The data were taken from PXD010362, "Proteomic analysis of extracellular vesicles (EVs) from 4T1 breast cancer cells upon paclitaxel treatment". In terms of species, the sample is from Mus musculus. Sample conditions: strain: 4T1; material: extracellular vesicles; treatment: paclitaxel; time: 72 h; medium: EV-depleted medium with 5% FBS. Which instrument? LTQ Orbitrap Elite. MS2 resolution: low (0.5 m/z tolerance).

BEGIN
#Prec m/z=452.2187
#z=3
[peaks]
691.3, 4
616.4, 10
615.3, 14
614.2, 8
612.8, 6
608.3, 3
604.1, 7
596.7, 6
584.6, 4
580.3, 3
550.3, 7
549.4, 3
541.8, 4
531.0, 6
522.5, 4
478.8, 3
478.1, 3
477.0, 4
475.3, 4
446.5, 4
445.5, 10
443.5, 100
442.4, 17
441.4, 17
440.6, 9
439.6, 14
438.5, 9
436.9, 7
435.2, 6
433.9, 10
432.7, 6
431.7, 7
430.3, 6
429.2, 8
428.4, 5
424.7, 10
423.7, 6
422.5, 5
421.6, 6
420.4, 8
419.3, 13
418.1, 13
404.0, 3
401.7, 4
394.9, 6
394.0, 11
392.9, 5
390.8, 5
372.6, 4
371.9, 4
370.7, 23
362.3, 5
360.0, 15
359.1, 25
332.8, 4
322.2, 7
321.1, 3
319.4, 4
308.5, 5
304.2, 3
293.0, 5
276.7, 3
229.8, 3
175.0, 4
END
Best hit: FES[+79.9663]PATGILSPR
Reliability: 90%
PTMs: phosphorylation on S3; Formula: C57H92N15O21P; Theoretical neutral mass: 1353.6330 Da; Explained intensity: 8%; Bond coverage: 2 of 11; Protein match: E3 SUMO-protein ligase RanBP2 (Ranbp2, Q9ERU9); Residues whose order the peaks leave open: F1-L9, S10-P11
Annotation: 175.0 = y1; 359.1 = y3; 615.3 = b6-H3PO4